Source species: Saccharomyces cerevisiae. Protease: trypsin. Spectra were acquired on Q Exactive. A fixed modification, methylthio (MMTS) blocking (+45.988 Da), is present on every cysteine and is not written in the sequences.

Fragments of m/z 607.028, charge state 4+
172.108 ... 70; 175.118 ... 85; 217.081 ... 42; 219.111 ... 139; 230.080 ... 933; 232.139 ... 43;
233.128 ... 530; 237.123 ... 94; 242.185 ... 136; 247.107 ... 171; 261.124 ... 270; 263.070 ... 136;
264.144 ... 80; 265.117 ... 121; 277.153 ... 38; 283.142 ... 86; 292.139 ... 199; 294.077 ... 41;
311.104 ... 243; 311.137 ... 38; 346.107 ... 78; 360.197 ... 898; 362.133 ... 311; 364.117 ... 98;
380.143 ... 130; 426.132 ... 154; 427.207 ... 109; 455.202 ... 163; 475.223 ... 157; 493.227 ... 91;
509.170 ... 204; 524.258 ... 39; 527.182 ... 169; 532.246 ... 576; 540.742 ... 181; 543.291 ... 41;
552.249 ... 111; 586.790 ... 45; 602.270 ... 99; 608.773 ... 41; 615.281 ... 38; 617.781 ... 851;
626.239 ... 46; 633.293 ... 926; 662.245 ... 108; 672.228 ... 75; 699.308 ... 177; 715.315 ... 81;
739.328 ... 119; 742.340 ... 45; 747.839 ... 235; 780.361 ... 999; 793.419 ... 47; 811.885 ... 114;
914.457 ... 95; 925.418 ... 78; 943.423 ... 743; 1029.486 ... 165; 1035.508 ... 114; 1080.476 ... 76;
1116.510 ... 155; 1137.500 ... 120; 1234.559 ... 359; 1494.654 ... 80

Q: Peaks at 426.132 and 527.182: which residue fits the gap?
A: The gap comes to 101.050. The residue that fits is threonine (T), residue mass 101.048.

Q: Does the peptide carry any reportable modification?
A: Yes. To be listed: oxidation on M2.

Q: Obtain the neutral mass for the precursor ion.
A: Subtract 1.00728 from the m/z and multiply the result by 4: 2424.083 Da.

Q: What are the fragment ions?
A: 175.118 y1+, 217.081 internal-DT, 232.139 y2+, 233.128 internal-PY-CO, 237.123 internal-TY-CO, 242.185 internal-LK, 247.107 b2-CH4SO+, 261.124 internal-PY, 263.070 internal-M(ox)D, 265.117 internal-TY, 277.153 internal-YL, 283.142 internal-YF-CO, 292.139 internal-PGH, 311.104 b2+, 311.137 internal-YF, 346.107 internal-M(ox)DT-H2O, 360.197 y4+, 362.133 b3-CH4SO+, 364.117 internal-M(ox)DT, 380.143 internal-DTY, 426.132 b3+, 455.202 internal-YPGH, 475.223 y5+, 493.227 internal-DTYL, 509.170 b4-H2O+, 527.182 b4+, 532.246 y6+, 540.742 y10++, 602.270 internal-PGHYF, 608.773 y12-H2O++, 615.281 y7-H2O+, 617.781 y12++, 626.239 b5-CH4SO+, 633.293 y7+, 672.228 b5-H2O+, 699.308 y13++, 715.315 internal-PYPGHY, 739.328 y14-NH3++, 747.839 y14++, 780.361 y8+, 811.885 y15++, 925.418 y9-H2O+, 943.423 y9+, 1080.476 y10+, 1137.500 y11+, 1234.559 y12+

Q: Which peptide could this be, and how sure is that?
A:
#1 YM(ox)DTYLKPYPGHYFTGDGAGR, probability 0.99

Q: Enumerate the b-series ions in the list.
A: b2, b3 and b4.

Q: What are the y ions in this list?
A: y1, y2, y4, y5, y6, y7, y8, y9, y10, y11, y12, y13, y14 and y15.